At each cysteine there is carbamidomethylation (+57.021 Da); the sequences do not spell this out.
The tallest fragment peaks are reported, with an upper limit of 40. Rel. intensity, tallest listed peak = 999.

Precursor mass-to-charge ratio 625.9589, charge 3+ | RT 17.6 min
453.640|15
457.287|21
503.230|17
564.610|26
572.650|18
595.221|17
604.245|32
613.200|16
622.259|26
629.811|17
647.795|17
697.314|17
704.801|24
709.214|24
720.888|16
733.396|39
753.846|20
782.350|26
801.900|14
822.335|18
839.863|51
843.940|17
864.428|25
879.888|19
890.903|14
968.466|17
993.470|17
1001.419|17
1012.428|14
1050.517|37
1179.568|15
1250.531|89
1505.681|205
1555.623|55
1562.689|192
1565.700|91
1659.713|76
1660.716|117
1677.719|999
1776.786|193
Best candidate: VVDGPNDEGEMFERPGK
How sure: 0.99
Modified residues: none
Chemical formula: C79H122N22O29S
Theoretical neutral mass: 1874.8469 Da
Cleavages seen: 12 of 16
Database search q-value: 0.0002
Precursor neutral mass: 1874.855 Da
Residues the ladder does not order: F12-E13, R14-K17
Annotated peaks: y4 = 457.287; y11++ = 647.795; b7 = 697.314; y12++ = 704.801; y6 = 733.396; y7 = 864.428; y16-H2O++ = 879.888; y8 = 993.470; b10 = 1012.428; y9 = 1050.517; y10 = 1179.568; y13 = 1505.681; y14 = 1562.689; y15-H2O = 1659.713; y15-NH3 = 1660.716; y15 = 1677.719; y16 = 1776.786

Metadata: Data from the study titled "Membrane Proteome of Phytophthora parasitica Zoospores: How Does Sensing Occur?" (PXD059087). In terms of species, the sample is from Phytophthora nicotianae. The proteins underwent trypsin digestion. Spectra were acquired on timsTOF Pro.